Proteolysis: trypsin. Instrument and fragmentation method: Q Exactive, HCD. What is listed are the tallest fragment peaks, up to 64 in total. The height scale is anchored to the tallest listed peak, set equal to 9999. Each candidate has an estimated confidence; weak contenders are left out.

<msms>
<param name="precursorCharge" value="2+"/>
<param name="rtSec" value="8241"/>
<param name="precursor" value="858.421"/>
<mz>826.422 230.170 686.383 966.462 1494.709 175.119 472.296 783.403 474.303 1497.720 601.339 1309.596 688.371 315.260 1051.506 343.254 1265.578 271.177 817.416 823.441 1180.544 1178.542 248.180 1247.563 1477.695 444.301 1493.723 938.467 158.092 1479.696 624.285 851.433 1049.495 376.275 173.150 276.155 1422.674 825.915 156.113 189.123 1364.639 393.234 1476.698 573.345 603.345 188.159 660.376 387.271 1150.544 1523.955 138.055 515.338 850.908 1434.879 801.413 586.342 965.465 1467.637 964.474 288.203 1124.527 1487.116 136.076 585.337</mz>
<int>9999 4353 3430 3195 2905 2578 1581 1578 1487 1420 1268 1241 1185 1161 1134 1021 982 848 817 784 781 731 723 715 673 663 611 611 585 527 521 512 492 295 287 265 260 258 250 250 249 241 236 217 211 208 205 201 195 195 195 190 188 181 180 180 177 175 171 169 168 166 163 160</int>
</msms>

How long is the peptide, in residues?
It contains 12 residues.

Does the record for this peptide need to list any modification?
Yes, the peptide has a TMT 6/10/11-plex tag on the N-terminus and oxidation on M7.

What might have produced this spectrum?
[TMT6plex]-LEESYDM[Oxidation]ESVLR
P(correct): 0.99

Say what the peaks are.
175.119 = y1, 288.203 = y2, 387.271 = y3, 474.303 = y4, 603.345 = y5, 343.254 = b1, 472.296 = b2, 601.339 = b3, 688.371 = b4, 851.433 = b5, 966.462 = b6, 158.092 = y1-NH3, 271.177 = y2-NH3, 585.337 = y5-H2O, 686.383 = y6-CH4SO, 801.413 = y7-CH4SO, 964.474 = y8-CH4SO, 1051.506 = y9-CH4SO, 1180.544 = y10-CH4SO, 1309.596 = y11-CH4SO, 1049.495 = b7-CH4SO, 1178.542 = b8-CH4SO, 1265.578 = b9-CH4SO, 1364.639 = b10-CH4SO, 315.260 = a1, 444.301 = a2, 573.345 = a3, 660.376 = a4, 823.441 = a5, 938.467 = a6, 826.422 = precursor-CH4SO(2+), 136.076 = immonium Y, 230.170 = tag ion

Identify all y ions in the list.
y1, y2, y3, y4 and y5.

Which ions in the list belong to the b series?
b1, b2, b3, b4, b5 and b6.

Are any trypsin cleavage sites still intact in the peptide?
None were missed.

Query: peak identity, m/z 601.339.
The m/z 601.339 peak is b3, meaning the first 3 residues (LEE), charge 1+.